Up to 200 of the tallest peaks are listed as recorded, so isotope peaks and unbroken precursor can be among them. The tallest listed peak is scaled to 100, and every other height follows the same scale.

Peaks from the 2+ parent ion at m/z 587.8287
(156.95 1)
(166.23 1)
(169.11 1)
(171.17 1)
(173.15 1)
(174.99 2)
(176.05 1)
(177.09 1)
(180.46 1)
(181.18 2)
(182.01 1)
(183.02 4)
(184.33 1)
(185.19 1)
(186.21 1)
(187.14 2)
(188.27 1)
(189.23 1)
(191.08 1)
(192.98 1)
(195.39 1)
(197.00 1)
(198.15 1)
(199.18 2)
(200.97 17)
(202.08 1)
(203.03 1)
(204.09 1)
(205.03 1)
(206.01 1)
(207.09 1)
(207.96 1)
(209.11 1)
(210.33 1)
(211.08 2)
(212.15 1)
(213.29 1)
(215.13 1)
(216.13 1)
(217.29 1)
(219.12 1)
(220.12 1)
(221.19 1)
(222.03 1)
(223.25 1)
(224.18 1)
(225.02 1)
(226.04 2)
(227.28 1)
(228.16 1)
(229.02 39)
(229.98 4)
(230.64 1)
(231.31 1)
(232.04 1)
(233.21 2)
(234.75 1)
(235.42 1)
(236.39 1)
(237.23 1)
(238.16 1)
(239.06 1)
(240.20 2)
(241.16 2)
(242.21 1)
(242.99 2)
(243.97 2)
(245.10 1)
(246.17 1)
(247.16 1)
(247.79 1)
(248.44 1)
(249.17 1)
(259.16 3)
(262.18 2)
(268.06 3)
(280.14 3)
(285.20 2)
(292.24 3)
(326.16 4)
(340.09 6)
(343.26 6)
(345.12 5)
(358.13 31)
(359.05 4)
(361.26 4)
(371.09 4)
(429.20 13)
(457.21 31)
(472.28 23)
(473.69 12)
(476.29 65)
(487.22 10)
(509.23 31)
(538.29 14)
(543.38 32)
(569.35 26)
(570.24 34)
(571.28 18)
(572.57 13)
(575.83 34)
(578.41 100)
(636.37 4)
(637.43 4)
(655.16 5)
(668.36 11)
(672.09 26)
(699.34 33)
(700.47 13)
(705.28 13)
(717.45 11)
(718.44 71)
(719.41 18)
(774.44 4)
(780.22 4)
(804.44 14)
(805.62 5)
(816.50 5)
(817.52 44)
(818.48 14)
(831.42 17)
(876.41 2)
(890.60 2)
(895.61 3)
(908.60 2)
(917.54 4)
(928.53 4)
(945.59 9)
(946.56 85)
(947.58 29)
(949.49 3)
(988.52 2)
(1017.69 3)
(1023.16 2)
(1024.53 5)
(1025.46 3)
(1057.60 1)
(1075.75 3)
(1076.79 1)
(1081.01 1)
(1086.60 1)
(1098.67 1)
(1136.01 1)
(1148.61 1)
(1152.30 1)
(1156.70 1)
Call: VEEVELPVEK(+4.03)
Confidence: 99%
PTMs: a SILAC label on K10
Monoisotopic mass: 1173.6431 Da
Matched intensity: 59%
Cleavages seen: 7 of 9
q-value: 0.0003
Observed mass: 1173.643 Da
Residues the ladder does not order: E5-L6, P7-V8
Explained peaks: 200.97 a2, 211.08 b2-H2O, 229.02 b2, 262.18 y2-H2O, 280.14 y2, 340.09 b3-H2O, 358.13 b3, 359.05 b3 iso1, 361.26 y3-H2O, 429.20 a4, 457.21 b4, 473.69 y8^2+, 476.29 y4, 538.29 y9^2+, 578.41 parent-H2O^2+, 699.34 b6, 700.47 b6 iso1, 718.44 y6, 719.41 y6 iso1, 817.52 y7, 818.48 y7 iso1, 895.61 b8, 928.53 y8-H2O, 946.56 y8, 947.58 y8 iso1, 1024.53 b9, 1025.46 b9 iso1

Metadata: Sample origin: Homo sapiens. Protein digestion was performed with trypsin. Data were collected on LTQ Orbitrap Elite. MS2 resolution: low (0.5 m/z tolerance).